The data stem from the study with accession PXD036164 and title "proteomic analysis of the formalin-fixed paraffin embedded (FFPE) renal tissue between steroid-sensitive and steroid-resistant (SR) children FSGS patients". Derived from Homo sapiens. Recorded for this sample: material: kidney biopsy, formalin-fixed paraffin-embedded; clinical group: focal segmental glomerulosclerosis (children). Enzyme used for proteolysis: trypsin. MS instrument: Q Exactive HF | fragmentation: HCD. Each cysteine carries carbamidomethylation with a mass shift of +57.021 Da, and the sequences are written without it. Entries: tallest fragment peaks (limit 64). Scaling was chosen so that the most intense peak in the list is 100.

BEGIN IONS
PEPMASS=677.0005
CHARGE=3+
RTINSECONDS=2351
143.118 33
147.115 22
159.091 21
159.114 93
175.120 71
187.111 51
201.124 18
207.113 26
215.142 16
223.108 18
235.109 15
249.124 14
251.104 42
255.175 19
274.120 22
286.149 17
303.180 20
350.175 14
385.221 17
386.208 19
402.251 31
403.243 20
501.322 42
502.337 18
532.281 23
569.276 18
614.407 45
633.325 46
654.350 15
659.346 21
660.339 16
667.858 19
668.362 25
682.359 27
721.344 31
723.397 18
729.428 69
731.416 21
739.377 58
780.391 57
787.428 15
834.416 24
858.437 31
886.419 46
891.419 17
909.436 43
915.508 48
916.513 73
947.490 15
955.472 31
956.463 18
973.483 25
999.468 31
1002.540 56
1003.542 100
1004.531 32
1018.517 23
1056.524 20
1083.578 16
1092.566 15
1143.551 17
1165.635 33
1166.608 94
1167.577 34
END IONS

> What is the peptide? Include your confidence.
Q(+0.98)REPGLGFSFEFTEQQK - 95%

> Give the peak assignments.
b7 (739.38), y6 (780.39), y5 (633.33), y7 (909.44), b9-H2O (955.47), b6 (682.36), b9 (973.48), y4 (532.28), y1 (147.12), y8 (1056.52), y3-NH3 (386.21), b9-NH3 (956.46), b5 (569.28), y3-H2O (385.22), y7-H2O (891.42), b2 (286.15), y9 (1143.55)

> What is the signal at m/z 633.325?
That's y5 at m/z 633.325, in other words the last 5 residues (TEQQK), charge 1+.

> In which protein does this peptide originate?
Medium-chain specific acyl-CoA dehydrogenase, mitochondrial (ACADM, P11310), residues 30 to 46.

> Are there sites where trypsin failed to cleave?
1, after R2.